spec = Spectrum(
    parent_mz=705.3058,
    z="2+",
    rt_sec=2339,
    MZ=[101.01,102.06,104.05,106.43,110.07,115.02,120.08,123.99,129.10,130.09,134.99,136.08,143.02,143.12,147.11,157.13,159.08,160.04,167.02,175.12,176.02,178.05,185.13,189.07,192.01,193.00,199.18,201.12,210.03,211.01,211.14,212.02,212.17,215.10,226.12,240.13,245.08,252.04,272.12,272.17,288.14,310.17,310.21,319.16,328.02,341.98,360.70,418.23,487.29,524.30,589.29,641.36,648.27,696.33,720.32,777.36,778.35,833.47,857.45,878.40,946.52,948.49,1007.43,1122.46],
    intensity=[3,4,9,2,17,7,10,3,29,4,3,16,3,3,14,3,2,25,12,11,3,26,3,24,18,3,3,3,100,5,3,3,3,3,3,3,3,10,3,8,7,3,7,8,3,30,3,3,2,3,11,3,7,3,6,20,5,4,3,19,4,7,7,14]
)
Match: TWDEMWELGDK
Match confidence: 90%
Not ruled out: none
Molecular formula: C63H88N14O21S | Monoisotopic mass: 1408.5969 Da | Precursor error: +0.1 ppm | Intensity explained: 19% | Order not shown by the fragments: T1-W2, M5-L8, G9-D10
Fragment ions:
102.06 → E immonium
104.05 → M immonium
129.10 → y1-H2O
130.09 → y1-NH3
147.11 → y1
288.14 → b2
319.16 → y3
878.40 → y7
1007.43 → y8
1122.46 → y9

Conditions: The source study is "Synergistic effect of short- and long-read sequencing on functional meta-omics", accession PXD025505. Sample details: organism: human gut metagenome; material: feces; clinical group: healthy; extract: protein fraction from sequential DNA/RNA/protein extraction, in-gel tryptic digest. Protease used: trypsin. Spectra were acquired on Q Exactive HF.